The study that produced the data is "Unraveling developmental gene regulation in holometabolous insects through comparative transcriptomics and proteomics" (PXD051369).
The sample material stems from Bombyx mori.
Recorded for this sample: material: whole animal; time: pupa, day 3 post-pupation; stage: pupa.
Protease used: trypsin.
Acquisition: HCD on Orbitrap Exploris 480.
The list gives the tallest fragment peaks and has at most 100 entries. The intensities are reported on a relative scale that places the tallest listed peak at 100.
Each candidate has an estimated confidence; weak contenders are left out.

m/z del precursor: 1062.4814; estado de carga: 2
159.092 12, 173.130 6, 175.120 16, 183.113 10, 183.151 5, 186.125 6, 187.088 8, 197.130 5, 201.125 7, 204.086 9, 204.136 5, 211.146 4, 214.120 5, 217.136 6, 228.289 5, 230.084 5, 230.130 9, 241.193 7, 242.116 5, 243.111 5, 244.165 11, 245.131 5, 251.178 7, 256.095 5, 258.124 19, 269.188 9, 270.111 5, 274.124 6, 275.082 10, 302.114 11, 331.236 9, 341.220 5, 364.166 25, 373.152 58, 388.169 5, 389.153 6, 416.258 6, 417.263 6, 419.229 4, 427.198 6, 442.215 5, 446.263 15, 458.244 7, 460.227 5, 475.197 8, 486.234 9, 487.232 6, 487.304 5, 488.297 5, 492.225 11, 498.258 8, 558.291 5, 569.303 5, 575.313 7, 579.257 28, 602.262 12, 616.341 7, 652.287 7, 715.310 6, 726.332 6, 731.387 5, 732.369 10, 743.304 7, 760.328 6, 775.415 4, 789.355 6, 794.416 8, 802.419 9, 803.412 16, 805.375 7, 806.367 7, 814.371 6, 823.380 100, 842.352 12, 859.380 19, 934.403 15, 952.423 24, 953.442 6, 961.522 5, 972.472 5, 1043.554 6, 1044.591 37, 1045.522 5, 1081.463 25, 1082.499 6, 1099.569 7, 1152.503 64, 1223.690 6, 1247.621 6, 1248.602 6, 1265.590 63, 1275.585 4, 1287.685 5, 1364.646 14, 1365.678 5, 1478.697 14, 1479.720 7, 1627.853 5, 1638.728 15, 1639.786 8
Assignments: y2 204.136, y3 364.166, y4 492.225, y5 579.257, y6 726.332, y7 823.380, y8 952.423, y9 1081.463, y10 1152.503, y11 1265.590, y12 1364.646, y13 1478.697, y14 1638.728, b2 258.124, b3 373.152, b4 486.234, b7 859.380, b8 972.472, y2-H2O 186.125, y4-NH3 475.197, y7-H2O 805.375, y8-H2O 934.403, b7-NH3 842.352, a2 230.130, a4 458.244, int(NV) 214.120, int(PF-CO) 217.136, int(PF) 245.131, int(LC(cam)) 274.124, int(C(cam)N) 275.082, int(WD) 302.114, int(LC(cam)N) 388.169, int(DLC(cam)) 389.153, int(LC(cam)NV) 487.232, imm. W 159.092
Likeliest peptide: AWDLC(cam)NVIAEEPFSQC(cam)GK
Chance of being right: 99%
Other contenders: none
Modifications: carbamidomethylation on C5 and carbamidomethylation on C16
Chemical formula: C92H138N24O30S2
Theoretical neutral mass: 2122.9452 Da
Explained intensity: 58%
Source protein: Hemocytin (P98092)
Position in protein: 1806-1823
Measured neutral mass: 2122.948 Da